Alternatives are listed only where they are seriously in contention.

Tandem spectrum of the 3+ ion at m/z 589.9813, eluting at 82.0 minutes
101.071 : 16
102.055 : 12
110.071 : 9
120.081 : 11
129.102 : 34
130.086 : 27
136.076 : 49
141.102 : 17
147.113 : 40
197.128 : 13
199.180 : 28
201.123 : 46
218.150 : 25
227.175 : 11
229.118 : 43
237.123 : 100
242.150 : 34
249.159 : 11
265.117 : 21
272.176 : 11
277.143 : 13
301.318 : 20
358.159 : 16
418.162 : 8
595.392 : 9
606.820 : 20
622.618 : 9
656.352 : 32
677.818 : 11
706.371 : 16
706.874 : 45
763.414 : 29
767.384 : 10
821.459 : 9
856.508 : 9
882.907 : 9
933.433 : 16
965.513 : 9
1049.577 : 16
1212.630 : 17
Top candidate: VEEVVYDLSIRGFNK
How sure: near certain
PTMs: none; Calculated monoisotopic mass: 1766.9203 Da; Explained intensity: 42%; Neutral mass: 1766.922 Da
Peak annotations:
ion	m/z
Imm-Y	136.076
a2	201.123
b2	229.118
y1	147.113
y1-H2O	129.102
y11^2	656.352
y1-NH3	130.086
y10^2	606.820
y10	1212.630
b3	358.159
y9	1049.577
Imm-E	102.055
Imm-F	120.081
y7	821.459

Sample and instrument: Sampled organism(s): Mus musculus. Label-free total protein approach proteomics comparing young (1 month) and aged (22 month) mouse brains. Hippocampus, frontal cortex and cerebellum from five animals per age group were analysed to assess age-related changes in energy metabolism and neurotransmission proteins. Sample conditions: strain: C57BL/10J; extract: SDS lysate, MED FASP LysC and trypsin digest. Protein cleavage by trypsin. Which instrument and fragmentation? Q Exactive HF and HCD.